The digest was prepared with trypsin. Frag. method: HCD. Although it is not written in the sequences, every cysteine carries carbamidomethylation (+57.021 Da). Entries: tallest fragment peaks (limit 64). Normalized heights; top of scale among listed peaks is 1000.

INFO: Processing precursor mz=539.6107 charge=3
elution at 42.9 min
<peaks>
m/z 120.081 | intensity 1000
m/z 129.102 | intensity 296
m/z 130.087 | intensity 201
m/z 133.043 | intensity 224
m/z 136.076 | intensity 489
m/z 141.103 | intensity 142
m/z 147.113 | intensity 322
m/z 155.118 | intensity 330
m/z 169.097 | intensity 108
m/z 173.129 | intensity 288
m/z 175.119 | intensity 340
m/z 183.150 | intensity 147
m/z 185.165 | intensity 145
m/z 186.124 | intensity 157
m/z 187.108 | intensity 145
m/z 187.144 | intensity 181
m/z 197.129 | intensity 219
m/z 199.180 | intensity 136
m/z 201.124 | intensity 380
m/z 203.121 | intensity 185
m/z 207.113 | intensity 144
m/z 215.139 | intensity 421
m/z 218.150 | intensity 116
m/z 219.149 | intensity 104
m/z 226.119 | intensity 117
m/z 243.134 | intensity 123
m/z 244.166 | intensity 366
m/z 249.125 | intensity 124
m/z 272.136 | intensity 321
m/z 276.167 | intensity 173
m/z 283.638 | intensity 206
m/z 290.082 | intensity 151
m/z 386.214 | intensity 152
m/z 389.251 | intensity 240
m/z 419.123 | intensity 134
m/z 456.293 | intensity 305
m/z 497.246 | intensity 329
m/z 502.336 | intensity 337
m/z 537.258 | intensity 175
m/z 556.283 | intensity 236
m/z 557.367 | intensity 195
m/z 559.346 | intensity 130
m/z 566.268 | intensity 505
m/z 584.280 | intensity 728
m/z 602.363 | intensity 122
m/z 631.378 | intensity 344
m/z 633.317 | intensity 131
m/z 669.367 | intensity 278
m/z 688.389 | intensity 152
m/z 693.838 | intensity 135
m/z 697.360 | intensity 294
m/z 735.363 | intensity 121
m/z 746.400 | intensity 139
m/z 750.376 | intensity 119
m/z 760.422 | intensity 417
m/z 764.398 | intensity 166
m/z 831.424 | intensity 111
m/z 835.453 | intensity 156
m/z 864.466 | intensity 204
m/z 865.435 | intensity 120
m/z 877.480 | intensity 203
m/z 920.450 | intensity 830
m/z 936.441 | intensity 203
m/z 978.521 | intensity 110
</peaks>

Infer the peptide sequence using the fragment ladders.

The 3+ precursor at m/z 539.6107 corresponds to a neutral mass of 1615.810 Da.

Start at 19.018 (water plus a proton) and follow the y series from the C-terminus:
y1 175.119: +156.101 = R
y2 276.167: +101.048 = T
y3 389.251: +113.084 = L/I
y4 502.336: +113.085 = L/I
y5 631.378: +129.042 = E
y6 760.422: +129.044 = E
y7 920.450: +160.028 = C(+57.02)
From the final y ion to the full peptide (MH+): 696.37 = a stretch that the mass alone does not identify

b series, read from the N-terminus, starting from a proton (1.007):
b2 272.136: +271.129 = a gap that could be D + R
b4 497.246: +225.110 = a gap that could be P + Q
b5 584.280: +87.034 = S
b6 697.360: +113.080 = L/I

Sequence with mass gaps: (271.129 Da)(225.110 Da)SLCEELLTR. Any L could be I.

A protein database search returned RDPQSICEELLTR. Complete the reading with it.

The gap of 271.129 is RD, calculated 271.128.
The gap of 225.110 is PQ, calculated 225.111.
Its calculated mass is 1615.799 Da, and the precursor gives 1615.810.

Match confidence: 99%
Fragment assignments: 175.119 y_1 +R; 276.167 y_2 +T; 389.251 y_3 +L; 502.336 y_4 +L; 631.378 y_5 +E; 760.422 y_6 +E; 920.450 y_7 +C; 272.136 b_2 +RD; 497.246 b_4 +PQ; 249.125 b_4++; 584.280 b_5 +S; 697.360 b_6 +I; 186.124 y_3-H2O++; 566.268 b_5-H2O; 283.638 b_5-H2O++; 556.283 a_5; 669.367 a_6; 419.123 CEE internal; 133.043 immonium C(cam)